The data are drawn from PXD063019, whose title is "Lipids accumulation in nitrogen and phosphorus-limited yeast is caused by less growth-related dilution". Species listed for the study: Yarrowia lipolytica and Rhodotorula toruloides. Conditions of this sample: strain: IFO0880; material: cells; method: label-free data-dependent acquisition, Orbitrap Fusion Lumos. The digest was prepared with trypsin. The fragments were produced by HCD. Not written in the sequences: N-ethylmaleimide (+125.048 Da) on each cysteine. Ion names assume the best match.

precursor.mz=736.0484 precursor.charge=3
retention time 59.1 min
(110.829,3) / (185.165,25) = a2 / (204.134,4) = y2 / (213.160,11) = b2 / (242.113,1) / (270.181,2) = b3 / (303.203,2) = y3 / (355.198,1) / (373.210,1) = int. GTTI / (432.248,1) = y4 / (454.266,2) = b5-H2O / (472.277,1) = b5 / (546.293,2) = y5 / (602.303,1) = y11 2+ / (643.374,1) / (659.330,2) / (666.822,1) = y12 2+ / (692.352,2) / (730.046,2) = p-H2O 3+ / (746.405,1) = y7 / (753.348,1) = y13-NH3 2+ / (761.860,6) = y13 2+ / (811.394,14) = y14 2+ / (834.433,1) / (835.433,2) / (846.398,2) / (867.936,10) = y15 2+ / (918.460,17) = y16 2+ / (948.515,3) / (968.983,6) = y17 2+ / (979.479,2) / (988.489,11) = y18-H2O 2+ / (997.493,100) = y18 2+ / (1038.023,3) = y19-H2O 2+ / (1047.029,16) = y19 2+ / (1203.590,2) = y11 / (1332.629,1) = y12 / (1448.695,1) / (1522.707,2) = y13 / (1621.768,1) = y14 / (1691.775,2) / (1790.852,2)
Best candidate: IVGTTIVW[+3.9949]EGERDTVNEVGK
Probability: 0.90
PTMs: oxidation to kynurenine on W8
Molecular formula: C95H156N26O34
Calculated mass: 2205.1277 Da
Precursor error: -2.0 ppm
Order taken from the database: G10-D13, T14-V15, G19-K20